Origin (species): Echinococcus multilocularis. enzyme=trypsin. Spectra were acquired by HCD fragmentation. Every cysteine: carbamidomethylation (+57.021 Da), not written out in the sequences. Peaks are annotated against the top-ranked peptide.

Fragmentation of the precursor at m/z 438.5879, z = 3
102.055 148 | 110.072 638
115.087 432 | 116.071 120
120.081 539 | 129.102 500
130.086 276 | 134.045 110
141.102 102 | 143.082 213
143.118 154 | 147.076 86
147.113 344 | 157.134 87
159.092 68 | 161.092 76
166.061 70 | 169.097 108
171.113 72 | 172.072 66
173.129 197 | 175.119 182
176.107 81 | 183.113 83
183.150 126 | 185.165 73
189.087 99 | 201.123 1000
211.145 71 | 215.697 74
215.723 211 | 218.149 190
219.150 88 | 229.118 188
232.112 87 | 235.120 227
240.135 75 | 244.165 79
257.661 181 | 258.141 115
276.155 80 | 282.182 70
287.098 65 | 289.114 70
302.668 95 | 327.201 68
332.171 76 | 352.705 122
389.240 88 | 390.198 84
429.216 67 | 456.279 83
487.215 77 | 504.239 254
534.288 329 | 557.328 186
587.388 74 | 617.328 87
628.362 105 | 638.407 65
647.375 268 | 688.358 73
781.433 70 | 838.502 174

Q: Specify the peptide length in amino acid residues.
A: The peptide is 13 residues long.

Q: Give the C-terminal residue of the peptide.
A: Lysine, i.e. K.

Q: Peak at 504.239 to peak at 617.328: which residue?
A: The gap comes to 113.089. The residue that fits is leucine or isoleucine (L/I), residue mass 113.084.

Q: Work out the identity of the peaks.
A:
- y1+ +K, 147.113
- y2+ +A, 218.149
- y4+ +GD, 390.198
- y5+ +N, 504.239
- y6+ +I, 617.328
- y7+ +A, 688.358
- b4+, 456.279
- y1-H2O+, 129.102
- y1-NH3+, 130.086
- y2-NH3+, 201.123
- y5-NH3+, 487.215
- int(NGD), 287.098

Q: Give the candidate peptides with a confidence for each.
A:
1. DKVIVAAINGDAK - 99%

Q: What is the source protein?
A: Expressed conserved protein (EmuJ_000756700, A0A068YCT4), residues 81 to 93.

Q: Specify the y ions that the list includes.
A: y1, y2, y4, y5, y6 and y7.